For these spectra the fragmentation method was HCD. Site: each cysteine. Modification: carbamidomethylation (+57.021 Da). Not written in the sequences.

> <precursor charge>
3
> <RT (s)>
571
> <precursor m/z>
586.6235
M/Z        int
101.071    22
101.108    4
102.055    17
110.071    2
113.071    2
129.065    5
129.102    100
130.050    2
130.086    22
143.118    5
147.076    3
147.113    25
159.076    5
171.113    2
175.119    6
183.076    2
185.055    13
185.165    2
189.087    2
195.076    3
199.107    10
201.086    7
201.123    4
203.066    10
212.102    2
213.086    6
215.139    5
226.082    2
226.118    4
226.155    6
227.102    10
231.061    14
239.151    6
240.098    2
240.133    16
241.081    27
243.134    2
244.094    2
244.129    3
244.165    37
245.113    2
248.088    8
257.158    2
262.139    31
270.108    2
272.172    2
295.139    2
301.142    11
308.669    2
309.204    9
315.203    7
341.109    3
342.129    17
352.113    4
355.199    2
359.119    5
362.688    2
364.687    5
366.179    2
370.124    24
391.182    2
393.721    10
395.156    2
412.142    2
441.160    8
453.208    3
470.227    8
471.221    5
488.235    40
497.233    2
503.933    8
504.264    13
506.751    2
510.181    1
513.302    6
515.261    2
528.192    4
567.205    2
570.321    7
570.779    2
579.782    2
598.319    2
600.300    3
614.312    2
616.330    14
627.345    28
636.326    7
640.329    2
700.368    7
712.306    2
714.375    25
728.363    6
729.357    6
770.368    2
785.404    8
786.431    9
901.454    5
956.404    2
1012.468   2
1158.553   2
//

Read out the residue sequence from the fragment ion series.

At charge 3+, a precursor m/z of 586.6235 gives a neutral mass of 1756.849 Da.

Start at 19.018 (water plus a proton) and follow the y series from the C-terminus:
y1 147.113: +128.095 = K
y2 262.139: +115.026 = D
y3 391.182: +129.043 = E
y4 488.235: +97.053 = P
y5 616.330: +128.095 = K
y7 786.431: +170.101 = a gap that could be A + V, or G + L/I
y8 901.454: +115.023 = D
y10 1158.553: +257.099 = a gap that could be A + W, or C(+57.02) + P, or E + Q
Interval from the last y ion to the full peptide (MH+): 599.30 = an unread stretch

We read the b series from the N-terminus, starting from a proton (1.007):
b2 231.061: +230.054 = a mass that would fit D + D
b3 359.119: +128.058 = Q
b5 600.300: +241.181 = a gap that could be K + L/I

These steps get as far as [gap 230.054]Q[gap 241.181][gap 257.099]D[gap 170.101]KPEDK, leaving the gaps open.

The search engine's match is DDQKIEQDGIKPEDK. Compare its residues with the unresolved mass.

The gap of 230.054 is DD, calculated 230.054.
The gap of 241.181 is KI, calculated 241.179.
The gap of 257.099 is EQ, calculated 257.101.
The gap of 170.101 is GI, calculated 170.106.
Calculated mass 1756.848 Da; observed 1756.849 Da.

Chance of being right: 0.99
Marked peaks: [(101.07, "immonium Q"), (101.11, "immonium K"), (102.06, "immonium E"), (129.10, "y1-H2O"), (130.09, "y1-NH3"), (147.11, "y1"), (203.07, "a2"), (231.06, "b2"), (244.13, "y2-H2O"), (245.11, "y2-NH3"), (262.14, "y2"), (308.67, "y5++"), (341.11, "b3-H2O"), (342.13, "int. PED"), (355.20, "int. KPE"), (359.12, "b3"), (391.18, "y3"), (393.72, "y7++"), (470.23, "y4-H2O"), (488.24, "y4"), (506.75, "y9-NH3++"), (515.26, "y9++"), (570.78, "y10-H2O++"), (579.78, "y10++"), (598.32, "y5-H2O"), (600.30, "b5"), (616.33, "y5"), (636.33, "y11++"), (700.37, "y12++"), (786.43, "y7"), (901.45, "y8"), (1158.55, "y10")]